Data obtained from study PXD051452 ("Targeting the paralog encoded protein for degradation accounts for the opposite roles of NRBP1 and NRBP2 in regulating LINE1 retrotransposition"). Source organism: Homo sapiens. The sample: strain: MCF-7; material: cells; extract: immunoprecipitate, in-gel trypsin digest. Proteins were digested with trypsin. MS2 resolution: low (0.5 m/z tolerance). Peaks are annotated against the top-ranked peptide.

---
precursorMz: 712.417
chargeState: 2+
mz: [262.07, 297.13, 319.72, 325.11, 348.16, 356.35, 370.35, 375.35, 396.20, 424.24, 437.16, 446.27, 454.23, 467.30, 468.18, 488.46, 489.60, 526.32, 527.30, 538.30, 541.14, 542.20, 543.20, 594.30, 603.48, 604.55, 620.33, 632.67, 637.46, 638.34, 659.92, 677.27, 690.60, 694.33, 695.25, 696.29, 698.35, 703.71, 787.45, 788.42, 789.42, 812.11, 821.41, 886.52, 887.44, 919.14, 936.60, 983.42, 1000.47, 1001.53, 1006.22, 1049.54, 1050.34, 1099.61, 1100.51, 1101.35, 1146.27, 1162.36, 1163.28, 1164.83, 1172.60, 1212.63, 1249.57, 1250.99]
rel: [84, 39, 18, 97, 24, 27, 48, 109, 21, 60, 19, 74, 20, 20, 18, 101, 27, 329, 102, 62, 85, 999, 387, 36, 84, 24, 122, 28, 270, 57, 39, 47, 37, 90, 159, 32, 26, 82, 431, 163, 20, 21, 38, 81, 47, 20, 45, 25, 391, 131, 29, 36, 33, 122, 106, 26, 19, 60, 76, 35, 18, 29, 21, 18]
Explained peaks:
- y2 +SR, 262.07
- y3 +L, 375.35
- y4 +I, 488.46
- y5 +D, 603.48
- y7 +AL, 787.45
- y8 +V, 886.52
- y9 +N, 1000.47
- y10 +V, 1099.61
- y11 +L, 1212.63
- b3 +[Delta:H(2)C(2)]-QGL, 325.11
- b4 +V, 424.24
- b5 +N, 538.30
- b6 +V, 637.46
- b8 +AL, 821.41
- b9 +D, 936.60
- b10 +I, 1049.54
- b12 +LS, 1249.57
- y6-H2O, 698.35
- b6-NH3, 620.33
- a3, 297.13
- a4, 396.20
- precursor-H2O++, 703.71
- y4 isotope, 489.60
- y5 isotope, 604.55
- b6 isotope, 638.34
- y7 isotope, 788.42
- y8 isotope, 887.44
- y9 isotope, 1001.53
- y10 isotope, 1100.51
Potential peptides:
1. [Delta:H(2)C(2)]-QGLVNVALDILSR, very likely, 90%
Mods: an acetaldehyde adduct on the N-terminus; Calculated monoisotopic mass: 1422.8195 Da; Explained intensity: 49%; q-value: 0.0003; Source protein: Transformation/transcription domain-associated protein (TRRAP, Q9Y4A5); Protein's organism: Homo sapiens; Order not shown by the fragments: Q1-G2, A7-L8